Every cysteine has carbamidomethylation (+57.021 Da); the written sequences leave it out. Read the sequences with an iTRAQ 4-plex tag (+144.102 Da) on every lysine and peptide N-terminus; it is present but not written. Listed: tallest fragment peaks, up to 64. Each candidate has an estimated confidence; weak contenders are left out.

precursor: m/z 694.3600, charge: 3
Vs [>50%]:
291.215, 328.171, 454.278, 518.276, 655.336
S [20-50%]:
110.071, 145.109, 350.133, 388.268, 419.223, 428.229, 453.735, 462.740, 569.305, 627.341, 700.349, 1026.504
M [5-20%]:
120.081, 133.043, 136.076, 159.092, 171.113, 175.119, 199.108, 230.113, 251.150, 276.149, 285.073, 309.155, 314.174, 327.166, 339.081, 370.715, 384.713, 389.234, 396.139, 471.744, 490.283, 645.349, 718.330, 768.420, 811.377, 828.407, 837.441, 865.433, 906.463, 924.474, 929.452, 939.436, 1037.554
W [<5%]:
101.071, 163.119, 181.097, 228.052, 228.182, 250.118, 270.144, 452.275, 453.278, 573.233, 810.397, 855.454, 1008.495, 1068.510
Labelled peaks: {"454.278": "y2", "655.336": "b4", "518.276": "b3", "328.171": "b4++", "291.215": "y1", "110.071": "imm(H)", "462.740": "b7-H2O++", "1026.504": "y7", "428.229": "b6++", "569.305": "y3", "627.341": "b10++", "419.223": "b6-H2O++", "700.349": "y4", "145.109": "tag ion", "384.713": "b5++", "136.076": "imm(Y)", "929.452": "y6", "811.377": "y5-NH3", "828.407": "y5", "768.420": "b5", "471.744": "b7++", "171.113": "internal PT-CO", "327.166": "internal PTQ", "924.474": "b7-H2O", "309.155": "internal PTQ-H2O", "389.234": "b2", "837.441": "b6-H2O", "276.149": "b1", "230.113": "internal TQ", "199.108": "internal PT", "251.150": "internal HL", "1037.554": "b8-H2O", "490.283": "a3", "573.233": "internal PTQMD", "101.071": "imm(Q)", "181.097": "internal PT-H2O", "855.454": "b6", "810.397": "y5-H2O", "1008.495": "y7-H2O"}
Rank 1: MLEHLSSLPTQMDYK
How sure: confident
Modified residues: only the fixed ones | Share of listed intensity explained: 77% | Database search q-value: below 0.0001 | Protein: Signal peptidase complex subunit 1 (Spcs1, Q9D958) | Location: 60-74 | Protein's organism: Mus musculus

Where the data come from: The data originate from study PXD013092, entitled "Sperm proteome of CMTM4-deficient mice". The sample is from Mus musculus. Recorded for this sample: material: sperm; itraq mix: Cmtm4 knockout and wild type. Enzyme used for proteolysis: trypsin. Acquisition instrument: Q Exactive.